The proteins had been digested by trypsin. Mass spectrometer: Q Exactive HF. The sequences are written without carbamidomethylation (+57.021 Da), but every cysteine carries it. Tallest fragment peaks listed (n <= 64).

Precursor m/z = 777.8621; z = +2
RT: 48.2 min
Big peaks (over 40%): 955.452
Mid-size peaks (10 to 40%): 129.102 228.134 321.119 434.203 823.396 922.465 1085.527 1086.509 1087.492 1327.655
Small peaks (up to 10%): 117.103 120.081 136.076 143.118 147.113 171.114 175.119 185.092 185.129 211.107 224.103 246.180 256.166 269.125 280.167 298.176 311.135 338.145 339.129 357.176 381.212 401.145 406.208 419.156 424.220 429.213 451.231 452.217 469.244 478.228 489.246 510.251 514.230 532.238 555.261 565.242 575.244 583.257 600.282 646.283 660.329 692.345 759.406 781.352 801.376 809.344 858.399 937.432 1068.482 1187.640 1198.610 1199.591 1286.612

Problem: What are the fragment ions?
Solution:
147.113 → y1 +K
381.212 → y3 +AY
510.251 → y4 +E
801.376 → y7 +GSF
858.399 → y8 +G
955.452 → y9 +P
478.228 → y9++
1086.509 → y10 +M
1199.591 → y11 +L
1286.612 → y12 +S
692.345 → y13++ +P
269.125 → b3 +NGP
469.244 → b5 +SL
600.282 → b6 +M
129.102 → y1-H2O
937.432 → y9-H2O
1068.482 → y10-H2O
338.145 → b4-H2O
339.129 → b4-NH3
451.231 → b5-H2O
452.217 → b5-NH3
583.257 → b6-NH3
185.092 → int. PS
280.167 → int. PSL-H2O
298.176 → int. PSL
575.244 → int. PGGSFE
120.081 → F immonium
136.076 → Y immonium

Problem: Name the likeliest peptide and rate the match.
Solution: NGPSLMPGGSFEAYK
Confidence: 90%
Other possibilities: none close